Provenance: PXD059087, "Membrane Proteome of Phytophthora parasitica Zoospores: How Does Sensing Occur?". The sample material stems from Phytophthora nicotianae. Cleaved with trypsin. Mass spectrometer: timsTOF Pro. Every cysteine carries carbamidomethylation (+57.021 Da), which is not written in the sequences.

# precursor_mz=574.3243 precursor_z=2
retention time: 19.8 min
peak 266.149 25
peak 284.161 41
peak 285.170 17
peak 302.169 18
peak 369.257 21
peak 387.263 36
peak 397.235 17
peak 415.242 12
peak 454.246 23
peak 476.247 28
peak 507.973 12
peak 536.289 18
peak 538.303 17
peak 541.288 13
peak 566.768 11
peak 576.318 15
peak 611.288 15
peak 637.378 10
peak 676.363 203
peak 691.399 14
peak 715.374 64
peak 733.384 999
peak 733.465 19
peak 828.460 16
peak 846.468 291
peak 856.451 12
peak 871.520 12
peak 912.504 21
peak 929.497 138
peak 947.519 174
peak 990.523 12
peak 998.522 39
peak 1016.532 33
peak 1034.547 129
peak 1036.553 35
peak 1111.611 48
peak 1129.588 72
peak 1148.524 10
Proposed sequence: LSTIGTVDVSR (0.99)
Modifications: none; Theoretical neutral mass: 1146.6245 Da; Error: +8.4 ppm; Explained intensity: 79%; Bond coverage: 6 of 10; Precursor neutral mass: 1146.634 Da; Order not fixed by the main ion series: T6-V7, D8-R11
Peak identities:
| m/z | ion |
|---|---|
| 733.38 | y7 |
| 846.47 | y8 |
| 676.36 | y6 |
| 947.52 | y9 |
| 929.50 | y9-18 |
| 1034.55 | y10 |
| 715.37 | y7-18 |
| 284.16 | b3-18 |
| 1016.53 | y10-18 |
| 476.25 | y4 |
| 302.17 | b3 |
| 828.46 | y8-18 |